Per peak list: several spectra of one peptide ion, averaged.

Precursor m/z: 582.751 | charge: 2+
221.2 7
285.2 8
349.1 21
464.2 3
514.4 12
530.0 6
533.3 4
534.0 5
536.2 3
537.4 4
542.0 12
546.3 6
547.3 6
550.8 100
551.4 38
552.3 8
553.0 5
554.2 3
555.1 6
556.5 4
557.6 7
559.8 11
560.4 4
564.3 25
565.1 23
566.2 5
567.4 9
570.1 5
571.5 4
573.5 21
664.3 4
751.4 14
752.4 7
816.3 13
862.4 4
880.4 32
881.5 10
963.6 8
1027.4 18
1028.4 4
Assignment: HM[Oxidation]ESISDSSR
ID confidence: almost certain, 99%
Monoisotopic mass: 1163.4877 Da
Explained intensity: 57%
From protein: E3 ubiquitin-protein ligase ptr1 (ptr1, O13834)
Peaks accounted for: {"b(2)": 285.2, "y(3)": 349.1, "y(4)": 464.2, "y(9)(2+)": 514.4, "y(5)-18": 533.3, "y(5)": 550.8, "precursor-18(2+)": 573.5, "y(6)": 664.3, "y(7)": 751.4, "y(7) iso1": 752.4, "b(7)": 816.3, "y(8)-18": 862.4, "y(8)": 880.4, "y(8) iso1": 881.5, "y(9)": 1027.4, "y(9) iso1": 1028.4}

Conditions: Organism(s): Schizosaccharomyces pombe. The fragments were produced by CID. Fragment tolerance: 0.5 m/z.